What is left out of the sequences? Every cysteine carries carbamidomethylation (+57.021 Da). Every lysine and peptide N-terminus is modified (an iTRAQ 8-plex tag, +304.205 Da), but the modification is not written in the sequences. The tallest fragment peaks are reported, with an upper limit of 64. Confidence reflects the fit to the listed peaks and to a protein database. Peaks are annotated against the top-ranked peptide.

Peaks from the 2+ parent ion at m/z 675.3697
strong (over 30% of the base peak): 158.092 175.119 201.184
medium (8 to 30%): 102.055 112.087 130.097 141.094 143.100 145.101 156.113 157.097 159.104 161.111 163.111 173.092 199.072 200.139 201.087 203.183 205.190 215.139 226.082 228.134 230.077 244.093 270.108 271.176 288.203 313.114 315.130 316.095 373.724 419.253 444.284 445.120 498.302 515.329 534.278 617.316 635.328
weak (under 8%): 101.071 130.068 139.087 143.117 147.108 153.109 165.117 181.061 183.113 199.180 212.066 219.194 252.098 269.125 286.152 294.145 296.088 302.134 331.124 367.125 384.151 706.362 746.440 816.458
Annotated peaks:
* 175.119 = y1+ +R
* 288.203 = y2+ +L
* 515.329 = y4+ +NL
* 816.458 = y7+ +TAE
* 419.253 = b1+ +N
* 534.278 = b2+ +D
* 635.328 = b3+ +T
* 706.362 = b4+ +A
* 158.092 = y1-NH3+
* 271.176 = y2-NH3+
* 498.302 = y4-NH3+
* 617.316 = b3-H2O+
* 302.134 = internal TAE
* 315.130 = internal AEN
* 102.055 = E immonium
* 112.087 = R-NH3 immonium
Proposed peptide: NDTAENLLR
Confidence: confident, 99%
Modified residues: only the fixed ones
Molecular formula: C49[13C]7H96N17[15N]O20
Calculated mass: 1348.7253 Da
Share of listed intensity explained: 38%
Cleavages seen: 7 of 8
Order not fixed by the main ion series: N6-L7

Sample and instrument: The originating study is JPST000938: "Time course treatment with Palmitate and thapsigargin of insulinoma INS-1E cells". Sample from Rattus rattus. Sample details: material: INS-1E insulinoma cells; strain: INS-1E. The proteins had been digested by trypsin. For these measurements the instrument was LTQ Orbitrap Velos and fragmentation was done by HCD.